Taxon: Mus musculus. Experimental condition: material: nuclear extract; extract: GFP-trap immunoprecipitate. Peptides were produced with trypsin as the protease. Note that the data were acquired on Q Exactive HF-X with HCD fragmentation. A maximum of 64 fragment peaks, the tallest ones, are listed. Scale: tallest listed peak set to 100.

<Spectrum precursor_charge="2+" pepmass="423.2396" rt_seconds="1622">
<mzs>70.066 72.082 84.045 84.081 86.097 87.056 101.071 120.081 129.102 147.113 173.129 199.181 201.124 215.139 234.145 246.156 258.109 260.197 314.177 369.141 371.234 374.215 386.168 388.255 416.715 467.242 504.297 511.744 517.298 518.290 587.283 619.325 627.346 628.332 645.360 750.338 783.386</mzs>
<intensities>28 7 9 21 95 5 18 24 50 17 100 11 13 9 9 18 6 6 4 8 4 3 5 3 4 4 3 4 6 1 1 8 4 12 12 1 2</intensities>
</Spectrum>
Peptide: SLQEQLK (secure, 99%)
PTMs: none
Molecular formula: C36H64N10O13
Calculated mass: 844.4654 Da
Mass error: -0.9 ppm
Intensity explained: 71%
Bond coverage: 5 of 6
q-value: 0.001
Species: Mus musculus
Measured neutral mass: 844.465 Da
Peak assignments: 84.045 immonium E-H2O, 84.081 immonium K-NH3, 86.097 immonium L/I, 101.071 immonium Q, 129.102 y1-H2O, 147.113 y1, 173.129 a2, 201.124 b2, 258.109 int QE, 260.197 y2, 314.177 y5-H2O++, 386.168 int QEQ, 388.255 y3, 517.298 y4, 627.346 y5-H2O, 628.332 y5-NH3, 645.360 y5